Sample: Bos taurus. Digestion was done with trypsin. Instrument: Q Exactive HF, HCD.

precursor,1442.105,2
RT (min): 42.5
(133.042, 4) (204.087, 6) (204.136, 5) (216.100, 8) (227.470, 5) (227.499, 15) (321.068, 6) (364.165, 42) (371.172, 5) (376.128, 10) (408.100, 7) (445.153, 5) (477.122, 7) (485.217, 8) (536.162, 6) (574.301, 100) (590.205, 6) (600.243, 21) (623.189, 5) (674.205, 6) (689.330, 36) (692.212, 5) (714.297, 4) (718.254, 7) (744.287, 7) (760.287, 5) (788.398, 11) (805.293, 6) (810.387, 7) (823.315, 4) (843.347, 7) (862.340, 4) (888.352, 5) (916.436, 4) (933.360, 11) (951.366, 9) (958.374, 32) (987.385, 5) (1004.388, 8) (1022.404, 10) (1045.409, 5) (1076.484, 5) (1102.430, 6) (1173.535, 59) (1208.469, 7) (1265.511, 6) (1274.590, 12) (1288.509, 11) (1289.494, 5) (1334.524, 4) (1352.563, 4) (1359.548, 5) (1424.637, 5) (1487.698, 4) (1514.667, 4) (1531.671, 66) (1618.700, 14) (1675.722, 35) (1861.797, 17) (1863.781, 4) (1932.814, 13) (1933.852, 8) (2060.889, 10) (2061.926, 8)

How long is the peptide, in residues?
A total of 26 residues.

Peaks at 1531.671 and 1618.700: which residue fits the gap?
The separation is 87.029, consistent with serine (S) at residue mass 87.032.

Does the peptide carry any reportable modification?
Yes. Modification(s): carbamidomethylation on C3, carbamidomethylation on C4, carbamidomethylation on C15, carbamidomethylation on C18 and carbamidomethylation on C24.

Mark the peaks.
* 204.136 = y2
* 364.165 = y3
* 574.301 = y5
* 689.330 = y6
* 788.398 = y7
* 1076.484 = y9
* 1173.535 = y10
* 1274.590 = y11
* 1531.671 = y13
* 1618.700 = y14
* 1675.722 = y15
* 1861.797 = y16
* 1932.814 = y17
* 2060.889 = y19
* 216.100 = b2
* 376.128 = b3
* 536.162 = b4
* 623.189 = b5
* 823.315 = b7
* 951.366 = b9
* 1022.404 = b10
* 1208.469 = b11
* 1265.511 = b12
* 1514.667 = y13-17
* 692.212 = b6-18
* 805.293 = b7-18
* 933.360 = b9-18
* 1004.388 = b10-18
* 1334.524 = b13-18
* 321.068 = internal C(cam)C(cam)
* 408.100 = internal C(cam)C(cam)S
* 485.217 = internal PC(cam)QV
* 600.243 = internal PC(cam)QVD
* 133.042 = imm(C(cam))

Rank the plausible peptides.
SQC(cam)C(cam)SSLGAAWGSPC(cam)TPC(cam)QVDPIC(cam)GK
Assignment confidence: 0.99

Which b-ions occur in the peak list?
b2, b3, b4, b5, b7, b9, b10, b11 and b12.

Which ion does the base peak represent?
The signal at m/z 574.301 is annotated y5: the last 5 residues (PICGK), charge 1+.

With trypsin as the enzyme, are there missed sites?
It has none.

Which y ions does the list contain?
y2, y3, y5, y6, y7, y9, y10, y11, y13, y14, y15, y16, y17 and y19.